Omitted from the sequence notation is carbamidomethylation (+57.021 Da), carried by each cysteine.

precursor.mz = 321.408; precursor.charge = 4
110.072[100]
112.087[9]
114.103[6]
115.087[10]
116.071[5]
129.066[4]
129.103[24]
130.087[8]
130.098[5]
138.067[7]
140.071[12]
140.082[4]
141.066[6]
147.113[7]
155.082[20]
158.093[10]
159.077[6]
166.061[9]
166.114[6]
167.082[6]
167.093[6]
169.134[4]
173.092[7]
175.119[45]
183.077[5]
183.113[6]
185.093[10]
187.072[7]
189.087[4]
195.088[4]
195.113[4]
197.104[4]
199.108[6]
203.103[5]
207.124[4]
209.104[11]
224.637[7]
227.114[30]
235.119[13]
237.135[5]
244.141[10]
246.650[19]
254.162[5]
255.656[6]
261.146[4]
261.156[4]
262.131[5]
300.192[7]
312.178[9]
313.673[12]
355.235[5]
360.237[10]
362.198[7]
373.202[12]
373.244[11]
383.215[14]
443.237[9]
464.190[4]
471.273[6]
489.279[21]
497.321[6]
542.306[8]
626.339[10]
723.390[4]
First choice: EAETEPHEGKR (99%)
Formula: C52H83N17O21
Explained intensity: 37%
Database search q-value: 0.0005
Source protein: Protein BUD31 homolog (Bud31, Q6PGH1)
Residues: 31-41
Organism: Mus musculus
Order taken from the database: E1-E5, G9-K10
Fragment matches: 175.119 y(1), 360.237 y(3), 489.279 y(4), 626.339 y(5), 313.673 y(5)(2+), 723.390 y(6), 362.198 y(6)(2+), 158.093 y(1)-NH3, 471.273 y(4)-H2O, 183.077 b(2)-H2O, 173.092 a(2), 110.072 Imm-H, 112.087 Imm-R-NH3

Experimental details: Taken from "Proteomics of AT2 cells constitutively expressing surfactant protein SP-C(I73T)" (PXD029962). The sample derives from Mus musculus. Sample details: strain: C57BL/6J; material: isolated lung alveolar type 2 cells; genotype: Sftpc I73T knock-in with Emc3 deletion in AT2 cells (I73T/CreERT;Emc3 flox/flox). Proteolytic enzyme: trypsin. For these measurements the instrument was Q Exactive HF and fragmentation was done by HCD.